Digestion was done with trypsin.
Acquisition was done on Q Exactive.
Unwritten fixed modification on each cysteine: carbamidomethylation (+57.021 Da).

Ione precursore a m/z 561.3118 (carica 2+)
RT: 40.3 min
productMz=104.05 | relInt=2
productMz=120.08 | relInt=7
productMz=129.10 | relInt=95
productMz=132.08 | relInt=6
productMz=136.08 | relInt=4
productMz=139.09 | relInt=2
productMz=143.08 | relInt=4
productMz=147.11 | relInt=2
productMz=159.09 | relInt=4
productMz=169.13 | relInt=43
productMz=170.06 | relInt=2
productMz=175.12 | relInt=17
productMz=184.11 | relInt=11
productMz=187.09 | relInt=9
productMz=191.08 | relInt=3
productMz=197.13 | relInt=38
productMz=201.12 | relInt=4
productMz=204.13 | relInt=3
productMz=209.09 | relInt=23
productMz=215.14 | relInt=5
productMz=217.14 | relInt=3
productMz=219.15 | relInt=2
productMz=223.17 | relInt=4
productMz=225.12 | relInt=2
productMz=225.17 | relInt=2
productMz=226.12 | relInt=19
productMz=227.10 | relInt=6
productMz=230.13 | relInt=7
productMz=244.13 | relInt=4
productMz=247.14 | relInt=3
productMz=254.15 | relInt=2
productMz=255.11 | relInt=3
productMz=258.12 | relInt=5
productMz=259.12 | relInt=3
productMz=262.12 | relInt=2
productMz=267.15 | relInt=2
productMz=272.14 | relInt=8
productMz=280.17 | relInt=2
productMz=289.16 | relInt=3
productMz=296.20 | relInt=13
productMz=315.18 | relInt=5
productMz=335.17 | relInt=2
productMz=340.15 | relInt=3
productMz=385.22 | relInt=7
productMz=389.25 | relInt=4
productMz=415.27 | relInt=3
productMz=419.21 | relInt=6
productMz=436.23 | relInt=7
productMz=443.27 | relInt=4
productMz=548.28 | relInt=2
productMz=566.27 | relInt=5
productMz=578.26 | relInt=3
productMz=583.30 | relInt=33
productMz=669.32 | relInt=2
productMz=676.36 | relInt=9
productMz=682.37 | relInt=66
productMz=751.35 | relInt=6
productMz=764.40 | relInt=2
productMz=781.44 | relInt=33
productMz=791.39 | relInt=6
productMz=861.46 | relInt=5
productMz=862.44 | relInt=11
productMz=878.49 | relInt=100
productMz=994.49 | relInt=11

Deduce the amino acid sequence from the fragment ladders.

Precursor neutral mass is 1120.609 Da (m/z 561.3118, charge state 2+).

y ions in order from the C-terminus, measured from water plus a proton (19.018):
y1 175.12: +156.10 = R
y2 289.16: +114.04 = N
y3 436.23: +147.07 = F
y4 583.30: +147.07 = F
y5 682.37: +99.07 = V
y6 781.44: +99.07 = V
y7 878.49: +97.05 = P
Subtract the last y ion from the whole peptide (MH+): 243.13 = a gap (could be D + K, or R + S, in either order)

Putting the steps together: [243.13]PVVFFNR. This is not a full sequence.

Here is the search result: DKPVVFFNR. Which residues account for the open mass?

Gap 243.13 -> DK (243.122)
The peptide's calculated mass is 1120.603 Da.

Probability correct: 0.99
Fragment annotation: {"120.08": "immonium F", "169.13": "int PV-CO", "175.12": "y1", "197.13": "int PV", "219.15": "int VF-CO", "226.12": "b2-H2O", "227.10": "b2-NH3", "244.13": "b2", "247.14": "int VF", "262.12": "int FN", "272.14": "y2-NH3", "289.16": "y2", "296.20": "int PVV", "419.21": "y3-NH3", "436.23": "y3", "443.27": "int PVVF", "566.27": "y4-NH3", "583.30": "y4", "682.37": "y5", "781.44": "y6", "861.46": "y7-NH3", "878.49": "y7"}